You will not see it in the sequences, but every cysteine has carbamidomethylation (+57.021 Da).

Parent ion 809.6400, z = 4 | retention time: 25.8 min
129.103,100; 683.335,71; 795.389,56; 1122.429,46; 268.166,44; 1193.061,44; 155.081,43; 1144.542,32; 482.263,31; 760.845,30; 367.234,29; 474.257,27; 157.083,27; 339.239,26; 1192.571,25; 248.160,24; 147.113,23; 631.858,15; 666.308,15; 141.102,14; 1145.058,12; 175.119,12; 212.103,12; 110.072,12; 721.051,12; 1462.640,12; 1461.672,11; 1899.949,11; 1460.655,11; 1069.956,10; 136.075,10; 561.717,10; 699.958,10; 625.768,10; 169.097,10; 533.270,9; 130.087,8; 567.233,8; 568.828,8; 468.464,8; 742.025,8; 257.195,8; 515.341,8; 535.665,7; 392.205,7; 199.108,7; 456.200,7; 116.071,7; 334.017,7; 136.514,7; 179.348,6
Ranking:
1. PGLVDSNPAPPESQ(deam)EKKPLKPCCACPETK - 0.90
PTMs: deamidation on Q14; Formula: C137H223N37O47S3; Theoretical neutral mass: 3234.5359 Da; Protein: Cytochrome c oxidase copper chaperone (COX17, Q14061); Position in protein: 2-30; Taxon: Homo sapiens; Stretches of unproven order: P1-G2, S6-N7, P8-A9, P11-K17, P18-L19, P21-C25, P26-E27
Fragment ions: y2-NH3²⁺ (116.071), y1-H2O (129.103), y1-NH3 (130.087), int PA-CO (141.102), y1 (147.113), b2 (155.081), int PA (169.097), int NP (212.103), y2 (248.160), int KK (257.195), b3 (268.166), a4 (339.239), b4 (367.234), y4 (474.257), b5 (482.263), y9²⁺ (561.717), y10²⁺ (625.768), b7-NH3 (666.308), b7 (683.335), y9 (1122.429), y19²⁺ (1144.542), y20²⁺ (1193.061), y12 (1460.655)

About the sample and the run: Organism: Homo sapiens. Sample conditions: material: peripheral blood mononuclear cells; treatment: untreated control; extract: cytoplasmic proteins; method: LC-MS/MS, Q Exactive. Protease for the digest: trypsin. Fragmentation by HCD.